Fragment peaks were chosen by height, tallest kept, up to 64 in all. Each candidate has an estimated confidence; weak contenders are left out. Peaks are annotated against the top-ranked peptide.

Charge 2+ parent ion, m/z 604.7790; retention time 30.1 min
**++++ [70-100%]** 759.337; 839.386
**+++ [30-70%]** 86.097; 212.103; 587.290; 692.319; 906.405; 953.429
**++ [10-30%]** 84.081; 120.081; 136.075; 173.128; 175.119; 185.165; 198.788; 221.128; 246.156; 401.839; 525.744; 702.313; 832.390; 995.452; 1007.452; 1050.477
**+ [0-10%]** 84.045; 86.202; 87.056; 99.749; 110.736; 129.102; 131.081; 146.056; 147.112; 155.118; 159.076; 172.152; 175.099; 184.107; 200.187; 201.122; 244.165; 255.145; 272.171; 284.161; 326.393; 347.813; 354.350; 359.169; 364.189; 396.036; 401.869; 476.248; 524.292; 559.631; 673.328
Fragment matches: y1 = 175.119; y2 = 246.156; y4 = 476.248; y6 = 692.319; y7 = 839.386; y8 = 953.429; y9 = 1050.477; y9++ = 525.744; b2 = 159.076; a2 = 131.081; int. PNF = 359.169; imm. E-H2O = 84.045; imm. N = 87.056; imm. F = 120.081
Call: SAPNFSETEAR
Posterior probability: 0.99
Could also be: -
Precursor error: -2.9 ppm; Bond coverage: 7 of 10; Order taken from the database: S1-A2, S6-E7, T8-E9

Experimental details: The biological material was derived from Schistosoma mansoni. Experimental condition: material: esophageal fragment of adult worm; time: adult, 45 days after mouse infection. Proteins were cut into peptides with trypsin. Measured on Q Exactive HF.